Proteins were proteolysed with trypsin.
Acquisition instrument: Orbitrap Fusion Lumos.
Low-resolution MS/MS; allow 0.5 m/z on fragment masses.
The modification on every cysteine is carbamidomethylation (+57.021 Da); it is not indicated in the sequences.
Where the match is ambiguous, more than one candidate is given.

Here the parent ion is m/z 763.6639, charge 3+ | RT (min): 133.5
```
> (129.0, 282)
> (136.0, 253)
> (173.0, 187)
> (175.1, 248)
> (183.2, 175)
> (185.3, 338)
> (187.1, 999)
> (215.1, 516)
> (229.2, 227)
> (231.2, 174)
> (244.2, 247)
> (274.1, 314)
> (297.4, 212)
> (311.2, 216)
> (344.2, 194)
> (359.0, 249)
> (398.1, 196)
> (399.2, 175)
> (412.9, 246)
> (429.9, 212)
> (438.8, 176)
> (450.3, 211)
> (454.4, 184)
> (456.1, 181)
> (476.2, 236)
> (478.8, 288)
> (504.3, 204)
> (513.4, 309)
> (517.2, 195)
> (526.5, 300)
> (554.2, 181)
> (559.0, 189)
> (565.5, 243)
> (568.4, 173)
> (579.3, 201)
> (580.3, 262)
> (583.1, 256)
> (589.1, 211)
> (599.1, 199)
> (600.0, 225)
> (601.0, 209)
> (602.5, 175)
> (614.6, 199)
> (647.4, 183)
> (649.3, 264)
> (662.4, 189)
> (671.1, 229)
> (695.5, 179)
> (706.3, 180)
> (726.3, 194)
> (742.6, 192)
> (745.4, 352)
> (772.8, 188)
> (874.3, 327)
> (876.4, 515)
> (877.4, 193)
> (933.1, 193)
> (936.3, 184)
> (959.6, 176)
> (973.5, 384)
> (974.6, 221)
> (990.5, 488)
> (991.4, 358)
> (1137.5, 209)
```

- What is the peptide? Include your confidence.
  DVTGDQEIDDINIS[+79.9663]DEFQR, secure

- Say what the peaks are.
  187.1 a2
215.1 b2
876.4 y7-H3PO4
990.5 y8-H3PO4
973.5 b9
991.4 y8-H3PO4 isotope
745.4 b7
175.1 y1
450.3 y3
579.3 y4
877.4 y7-H3PO4 isotope
772.8 y12^2+

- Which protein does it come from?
  Uncharacterized protein YFR016C (YFR016C, P43597), residues 962 to 980.

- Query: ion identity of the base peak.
  The m/z 187.1 peak is a2, meaning the first 2 residues (DV), charge 1+, minus CO.